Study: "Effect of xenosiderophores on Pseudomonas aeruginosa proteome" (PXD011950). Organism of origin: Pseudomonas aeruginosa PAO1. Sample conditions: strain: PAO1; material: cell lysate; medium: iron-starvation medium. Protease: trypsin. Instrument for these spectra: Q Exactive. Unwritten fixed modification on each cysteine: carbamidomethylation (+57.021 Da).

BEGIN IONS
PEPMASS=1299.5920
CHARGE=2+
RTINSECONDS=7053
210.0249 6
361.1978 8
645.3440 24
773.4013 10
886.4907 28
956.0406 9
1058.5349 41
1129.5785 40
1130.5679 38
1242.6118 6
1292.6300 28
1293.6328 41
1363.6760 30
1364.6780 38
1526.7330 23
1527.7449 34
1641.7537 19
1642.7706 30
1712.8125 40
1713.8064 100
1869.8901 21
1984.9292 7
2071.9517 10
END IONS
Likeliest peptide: LADNNSDGVADYAYAGDLQGNLWR 0.90
PTMs: none; Molecular formula: C112H164N32O40; Precursor mass error: -3.4 ppm; Bond coverage: 11 of 23; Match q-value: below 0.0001; Source protein: Type IV pilus biogenesis factor PilY1 (pilY1, Q9HVM8); Species: Pseudomonas aeruginosa; Order not fixed by the main ion series: L1-V9, G16-D17, G20-L22, W23-R24
Matched peaks: 1293.6328 y11 M+1; 1058.5349 y9; 1712.8125 y15; 1129.5785 y10; 1364.6780 y12 M+1; 1527.7449 y13 M+1; 1642.7706 y14 M+1; 1363.6760 y12; 886.4907 y7; 1292.6300 y11; 645.3440 y5; 1526.7330 y13; 1641.7537 y14; 773.4013 y6; 361.1978 y2